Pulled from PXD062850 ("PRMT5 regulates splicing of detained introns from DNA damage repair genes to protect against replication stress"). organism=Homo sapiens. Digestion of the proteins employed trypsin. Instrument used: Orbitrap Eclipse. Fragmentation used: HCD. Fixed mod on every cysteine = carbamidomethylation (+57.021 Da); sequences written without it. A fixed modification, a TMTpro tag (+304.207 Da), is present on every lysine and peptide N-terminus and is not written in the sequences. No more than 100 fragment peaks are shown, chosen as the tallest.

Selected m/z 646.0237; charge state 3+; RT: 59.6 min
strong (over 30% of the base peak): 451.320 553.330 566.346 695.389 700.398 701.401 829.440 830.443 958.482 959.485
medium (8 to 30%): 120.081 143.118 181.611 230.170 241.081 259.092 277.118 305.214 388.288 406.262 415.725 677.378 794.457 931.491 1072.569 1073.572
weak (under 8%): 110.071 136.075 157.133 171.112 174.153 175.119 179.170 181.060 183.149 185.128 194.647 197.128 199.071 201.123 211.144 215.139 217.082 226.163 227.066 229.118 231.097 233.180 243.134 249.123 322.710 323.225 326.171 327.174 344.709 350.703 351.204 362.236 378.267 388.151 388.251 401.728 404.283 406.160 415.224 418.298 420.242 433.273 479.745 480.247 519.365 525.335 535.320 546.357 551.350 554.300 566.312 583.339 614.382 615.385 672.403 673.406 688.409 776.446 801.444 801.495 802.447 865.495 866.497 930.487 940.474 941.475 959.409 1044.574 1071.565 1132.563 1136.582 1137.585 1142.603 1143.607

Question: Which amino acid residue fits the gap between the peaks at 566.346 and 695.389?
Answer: Gap: 129.043 | Match: glutamate (E) | Residue mass: 129.043

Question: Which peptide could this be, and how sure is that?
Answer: TFFEELAVEDK
How sure: 0.99

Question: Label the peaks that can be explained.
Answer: imm. F at 120.081 | int. AV-CO at 143.118 | int. LA-CO at 157.133 | int. AV at 171.112 | int. LA at 185.128 | int. VE-CO at 201.123 | int. EL-CO at 215.139 | y1^2 at 226.163 | int. VE at 229.118 | int. EE-CO at 231.097 | int. EE-H2O at 241.081 | int. EL at 243.134 | int. FE-CO at 249.123 | int. EE at 259.092 | int. FE at 277.118 | intact tag at 305.214 | a1 at 378.267 | int. FEE-H2O at 388.151 | int. FEE at 406.160 | b1 at 406.262 | y1 at 451.320 | a2 at 525.335 | b2-H2O at 535.320 | b2 at 553.330 | y2 at 566.346 | a3 at 672.403 | y3-H2O at 677.378 | y3 at 695.389 | b3 at 700.398 | y4-H2O at 776.446 | y4 at 794.457 | a4 at 801.444 | b4 at 829.440 | y5 at 865.495 | a5 at 930.487 | b5-H2O at 940.474 | b5 at 958.482 | b6 at 1071.565 | b7 at 1142.603